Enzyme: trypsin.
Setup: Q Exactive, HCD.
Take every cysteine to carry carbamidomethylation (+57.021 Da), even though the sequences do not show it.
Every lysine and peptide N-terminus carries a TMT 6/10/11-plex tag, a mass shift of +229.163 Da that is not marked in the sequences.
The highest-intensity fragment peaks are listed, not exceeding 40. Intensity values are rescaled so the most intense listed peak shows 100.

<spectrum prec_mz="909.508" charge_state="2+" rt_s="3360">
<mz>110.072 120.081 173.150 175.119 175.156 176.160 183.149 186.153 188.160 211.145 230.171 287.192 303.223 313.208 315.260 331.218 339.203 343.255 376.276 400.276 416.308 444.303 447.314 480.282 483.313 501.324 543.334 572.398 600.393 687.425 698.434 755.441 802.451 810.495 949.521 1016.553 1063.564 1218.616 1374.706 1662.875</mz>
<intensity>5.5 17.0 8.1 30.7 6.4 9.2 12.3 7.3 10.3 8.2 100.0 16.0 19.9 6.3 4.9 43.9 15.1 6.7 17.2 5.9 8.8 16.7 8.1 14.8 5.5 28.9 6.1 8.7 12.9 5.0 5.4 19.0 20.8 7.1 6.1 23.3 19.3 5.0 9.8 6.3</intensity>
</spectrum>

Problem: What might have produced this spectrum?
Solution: TIGVSN[+0.9840]FNPLQIER (prob. 99%)

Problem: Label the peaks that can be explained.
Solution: 120.081 (imm(F)) | 175.119 (y1) | 183.149 (int(PL-CO)) | 211.145 (int(PL)) | 230.171 (intact tag) | 303.223 (a1) | 331.218 (b1) | 339.203 (int(PLQ)) | 416.308 (a2) | 444.303 (b2) | 483.313 (b3-H2O) | 501.324 (b3) | 572.398 (a4) | 600.393 (b4) | 687.425 (b5) | 755.441 (y6) | 802.451 (b6) | 949.521 (b7) | 1016.553 (y8) | 1063.564 (b8) | 1218.616 (y10) | 1374.706 (y12)

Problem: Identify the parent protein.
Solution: Aldo-keto reductase family 1 member B1 (Akr1b1, P45376), residues 156 to 169.

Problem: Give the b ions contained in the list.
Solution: b1, b2, b3, b4, b5, b6, b7 and b8.

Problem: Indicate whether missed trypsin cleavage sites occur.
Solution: Missed cleavages: none.

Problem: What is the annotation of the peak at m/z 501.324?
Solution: The m/z 501.324 peak is b3, meaning the first 3 residues (TIG), charge 1+.